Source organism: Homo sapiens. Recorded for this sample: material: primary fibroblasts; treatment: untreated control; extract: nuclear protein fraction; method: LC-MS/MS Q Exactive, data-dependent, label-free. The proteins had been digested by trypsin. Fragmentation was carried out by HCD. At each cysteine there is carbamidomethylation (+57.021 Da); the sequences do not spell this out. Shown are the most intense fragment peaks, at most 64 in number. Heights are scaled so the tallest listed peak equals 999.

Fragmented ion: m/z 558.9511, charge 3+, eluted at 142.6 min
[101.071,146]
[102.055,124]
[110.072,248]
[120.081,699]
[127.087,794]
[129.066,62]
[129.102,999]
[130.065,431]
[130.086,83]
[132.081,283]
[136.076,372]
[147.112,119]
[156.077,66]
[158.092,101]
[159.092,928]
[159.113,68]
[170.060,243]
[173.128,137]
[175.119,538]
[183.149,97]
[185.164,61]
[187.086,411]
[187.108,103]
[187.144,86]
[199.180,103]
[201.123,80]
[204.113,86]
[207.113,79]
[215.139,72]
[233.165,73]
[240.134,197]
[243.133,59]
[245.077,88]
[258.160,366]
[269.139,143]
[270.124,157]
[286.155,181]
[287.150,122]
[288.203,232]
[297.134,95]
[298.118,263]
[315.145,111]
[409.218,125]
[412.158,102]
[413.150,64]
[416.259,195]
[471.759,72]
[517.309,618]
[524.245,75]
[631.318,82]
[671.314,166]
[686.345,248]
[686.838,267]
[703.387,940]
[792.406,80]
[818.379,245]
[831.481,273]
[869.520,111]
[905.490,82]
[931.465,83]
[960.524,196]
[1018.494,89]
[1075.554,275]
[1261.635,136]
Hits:
#1 VWQWDEKWTQLR - secure, 98%
Theoretical neutral mass: 1673.8314 Da | Error: +0.0 ppm | Matched intensity: 42% | Species: Homo sapiens | Precursor neutral mass: 1673.831 Da
Annotated peaks:
101.071: Q immonium
102.055: E immonium
158.092: y1-NH3
159.092: W immonium
175.119: y1
258.160: a2
286.155: b2
288.203: y2
416.259: y3
471.759: y7-H2O++
517.309: y4
631.318: y9++
686.345: y10-H2O++
686.838: y10-NH3++
703.387: y5
831.481: y6
960.524: y7
1075.554: y8
1261.635: y9